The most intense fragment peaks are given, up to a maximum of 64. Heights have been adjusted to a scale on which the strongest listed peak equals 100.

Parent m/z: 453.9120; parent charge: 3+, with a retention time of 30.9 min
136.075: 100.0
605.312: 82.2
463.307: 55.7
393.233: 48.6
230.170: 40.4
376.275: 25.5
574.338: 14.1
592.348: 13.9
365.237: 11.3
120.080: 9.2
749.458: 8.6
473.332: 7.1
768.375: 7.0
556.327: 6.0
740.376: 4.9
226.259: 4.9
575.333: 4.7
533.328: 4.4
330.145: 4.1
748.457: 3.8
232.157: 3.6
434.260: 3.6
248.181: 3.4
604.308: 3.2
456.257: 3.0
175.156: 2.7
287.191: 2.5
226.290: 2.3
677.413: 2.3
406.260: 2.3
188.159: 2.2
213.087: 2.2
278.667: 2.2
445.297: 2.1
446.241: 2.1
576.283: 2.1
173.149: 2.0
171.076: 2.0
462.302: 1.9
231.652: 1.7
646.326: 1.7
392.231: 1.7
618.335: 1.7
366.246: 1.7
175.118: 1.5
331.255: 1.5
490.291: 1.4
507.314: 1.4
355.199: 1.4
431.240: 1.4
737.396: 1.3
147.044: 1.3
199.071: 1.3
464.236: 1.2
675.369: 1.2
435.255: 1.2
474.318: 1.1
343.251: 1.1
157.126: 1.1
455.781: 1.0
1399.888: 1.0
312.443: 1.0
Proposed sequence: [TMT6plex]-YPDYESK[TMT6plex], probability 99%
Elemental formula: C57[13C]8H96N10[15N]2O19 | Calculated monoisotopic mass: 1358.7124 Da | Explained intensity: 77% | Bonds covered: 5 of 6 | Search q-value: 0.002 | From protein: Hypoxia up-regulated protein 1 (HYOU1, Q9Y4L1) | Residues: 531-537 | Observed mass: 1358.714 Da
Annotation:
mz,ion
136.08,imm Y
605.31,b3
463.31,y2
393.23,b1
230.17,whole tag
376.28,y1
574.34,y3-H2O
592.35,y3
365.24,a1
768.38,b4
740.38,a4
232.16,y2 2+
213.09,internal PD
445.30,y2-H2O
737.40,y4-H2O

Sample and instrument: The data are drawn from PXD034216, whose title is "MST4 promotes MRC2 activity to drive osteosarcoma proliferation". The sample was taken from Homo sapiens. Sample conditions: strain: SaOS-2; material: osteosarcoma cells; tmt mix: MST4 overexpression and empty vector control, three replicates each. Digestion of the proteins employed trypsin. Recorded with HCD fragmentation (instrument: Orbitrap Fusion).